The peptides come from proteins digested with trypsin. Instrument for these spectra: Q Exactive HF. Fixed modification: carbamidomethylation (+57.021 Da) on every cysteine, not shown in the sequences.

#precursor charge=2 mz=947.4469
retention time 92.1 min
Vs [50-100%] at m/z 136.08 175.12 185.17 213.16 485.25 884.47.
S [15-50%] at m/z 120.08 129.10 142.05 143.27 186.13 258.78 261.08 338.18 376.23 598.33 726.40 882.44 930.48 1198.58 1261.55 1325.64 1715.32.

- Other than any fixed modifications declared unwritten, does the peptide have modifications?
  Yes, the peptide carries oxidation on M7.

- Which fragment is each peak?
  y1 = 175.12, y2 = 338.18, y3 = 485.25, y4 = 598.33, y5 = 726.40, y9 = 1261.55, b2 = 213.16, b3 = 376.23, a2 = 185.17, imm. F = 120.08, imm. Y = 136.08

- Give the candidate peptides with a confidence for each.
  VLYEQCM[+15.9949]DLQLFYR
Estimated probability: 99%

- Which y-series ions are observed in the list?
  y1, y2, y3, y4, y5 and y9.

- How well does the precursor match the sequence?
  Error in ppm: -0.4 (calculated m/z 947.4473).

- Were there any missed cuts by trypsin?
  No.